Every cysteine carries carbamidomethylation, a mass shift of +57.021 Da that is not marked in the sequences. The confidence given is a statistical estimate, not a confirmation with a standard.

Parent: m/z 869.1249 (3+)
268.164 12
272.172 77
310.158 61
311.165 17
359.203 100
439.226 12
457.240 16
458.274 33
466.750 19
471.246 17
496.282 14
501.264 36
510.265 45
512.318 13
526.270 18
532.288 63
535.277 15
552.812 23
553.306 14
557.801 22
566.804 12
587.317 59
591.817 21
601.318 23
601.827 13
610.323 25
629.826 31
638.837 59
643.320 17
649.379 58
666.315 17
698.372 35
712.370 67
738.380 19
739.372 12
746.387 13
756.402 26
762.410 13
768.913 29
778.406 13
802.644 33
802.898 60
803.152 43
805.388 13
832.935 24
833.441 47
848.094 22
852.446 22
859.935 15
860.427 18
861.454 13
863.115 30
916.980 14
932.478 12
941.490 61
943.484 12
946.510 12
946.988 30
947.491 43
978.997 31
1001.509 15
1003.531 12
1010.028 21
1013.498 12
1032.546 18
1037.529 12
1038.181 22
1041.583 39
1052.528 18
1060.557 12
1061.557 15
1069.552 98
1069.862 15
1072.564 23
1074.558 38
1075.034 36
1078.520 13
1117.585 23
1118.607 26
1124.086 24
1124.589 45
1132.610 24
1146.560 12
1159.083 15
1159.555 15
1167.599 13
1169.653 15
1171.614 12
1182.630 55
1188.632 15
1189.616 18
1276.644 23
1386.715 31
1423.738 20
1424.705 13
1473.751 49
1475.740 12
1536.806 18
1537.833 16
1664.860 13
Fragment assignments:
272.172: y2
359.203: y3
458.274: y4
466.750: b8++
471.246: y6++
501.264: b9-H2O++
510.265: b9++
512.318: b4
526.270: y7-H2O++
535.277: y7++
557.801: b10-H2O++
566.804: b10++
587.317: y5
591.817: y8++
601.318: b11-H2O++
610.323: b11++
629.826: b12-H2O++
638.837: b12++
649.379: b5
712.370: b13++
768.913: b14++
832.935: b15++
833.441: b15++ M+1
863.115: p-H2O+++
932.478: b8
941.490: y6
978.997: y16++
1001.509: b9-H2O
1010.028: b16++
1052.528: y7-NH3
1069.552: y7
1074.558: b17++
1124.086: b18++
1124.589: b18++ M+1
1132.610: b10
1159.083: b19-NH3++
1167.599: b19++
1182.630: y8
1276.644: b12
1386.715: y10
1423.738: b13
1473.751: y11
1536.806: b14
1664.860: b15
Assignment: EIIRHPGESISGFIQK(bio)EVSPR (0.90)
Elemental formula: C115H185N33O34S
Precursor mass error: +1.8 ppm
Intensity explained: 56%
Backbone bonds with an ion: 14 of 20
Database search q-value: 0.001
Observed mass: 2604.353 Da
Order not fixed by the main ion series: E1-R4, P6-E8, P20-R21

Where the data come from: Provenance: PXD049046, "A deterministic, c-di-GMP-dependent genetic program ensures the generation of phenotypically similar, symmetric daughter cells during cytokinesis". The sample was taken from Myxococcus xanthus. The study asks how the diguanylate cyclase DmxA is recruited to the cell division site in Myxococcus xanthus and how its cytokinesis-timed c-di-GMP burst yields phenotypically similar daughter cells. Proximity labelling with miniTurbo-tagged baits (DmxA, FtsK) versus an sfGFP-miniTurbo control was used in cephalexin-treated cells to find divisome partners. Sample details: material: cells; treatment: biotin 100 µM and cephalexin 35 µg/ml; time: 4 h; medium: 1% CTT liquid medium; extract: streptavidin enrichment of biotinylated proteins, on-bead tryptic digest. Peptides were generated by digestion with trypsin. Mass spectrometer: Orbitrap Exploris 480. Fragmentation method: HCD.